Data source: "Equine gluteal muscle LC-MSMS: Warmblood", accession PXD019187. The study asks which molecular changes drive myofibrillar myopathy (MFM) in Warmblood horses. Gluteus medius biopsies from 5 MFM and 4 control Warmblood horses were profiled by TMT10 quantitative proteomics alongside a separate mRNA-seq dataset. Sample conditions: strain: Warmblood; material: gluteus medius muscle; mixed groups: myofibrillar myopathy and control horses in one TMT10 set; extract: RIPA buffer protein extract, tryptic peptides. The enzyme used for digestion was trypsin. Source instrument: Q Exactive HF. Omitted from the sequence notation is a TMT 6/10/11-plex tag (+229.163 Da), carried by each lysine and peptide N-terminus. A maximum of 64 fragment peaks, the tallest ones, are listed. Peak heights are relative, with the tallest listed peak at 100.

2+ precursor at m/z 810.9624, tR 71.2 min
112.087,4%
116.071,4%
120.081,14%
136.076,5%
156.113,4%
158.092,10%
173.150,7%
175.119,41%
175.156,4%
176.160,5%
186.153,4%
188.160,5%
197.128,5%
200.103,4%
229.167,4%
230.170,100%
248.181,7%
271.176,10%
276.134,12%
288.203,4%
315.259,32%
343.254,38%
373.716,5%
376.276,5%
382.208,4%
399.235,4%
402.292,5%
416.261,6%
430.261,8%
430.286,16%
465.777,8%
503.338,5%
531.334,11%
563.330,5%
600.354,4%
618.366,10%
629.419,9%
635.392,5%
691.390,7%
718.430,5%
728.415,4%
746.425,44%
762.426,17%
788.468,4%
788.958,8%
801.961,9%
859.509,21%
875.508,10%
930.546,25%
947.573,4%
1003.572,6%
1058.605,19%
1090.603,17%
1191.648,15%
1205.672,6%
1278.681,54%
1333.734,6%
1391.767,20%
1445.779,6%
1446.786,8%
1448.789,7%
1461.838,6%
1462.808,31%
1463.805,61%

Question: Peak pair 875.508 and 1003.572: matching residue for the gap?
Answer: For a gap of 128.064, the match is glutamine (Q), with residue mass 128.059.

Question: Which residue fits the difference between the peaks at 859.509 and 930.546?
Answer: Gap of 71.037 observed, consistent with residue mass 71.037 for alanine (A).

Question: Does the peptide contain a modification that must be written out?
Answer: None to report.

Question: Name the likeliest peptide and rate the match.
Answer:
1. LSTSQIAQFQIR	0.99

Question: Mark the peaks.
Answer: 230.170 whole tag, 1278.681 y11, 746.425 b5, 175.119 y1, 343.254 b1, 315.259 a1, 930.546 b7, 859.509 b6, 1058.605 b8, 762.426 y6, 1090.603 y9, 430.286 b2, 1191.648 y10, 120.081 immonium F, 276.134 QF internal, 531.334 b3, 158.092 y1-NH3, 271.176 y2-NH3, 875.508 y7, 618.366 b4, 801.961 parent-H2O(2+), 691.390 y5, 416.261 y3, 1205.672 b9, 1003.572 y8, 1333.734 b10, 718.430 a5, 402.292 a2, 503.338 a3, 563.330 y4, 399.235 y3-NH3, 288.203 y2, 728.415 b5-H2O, 112.087 immonium R-NH3, 600.354 b4-H2O, 200.103 AQ internal

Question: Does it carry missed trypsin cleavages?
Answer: None were missed.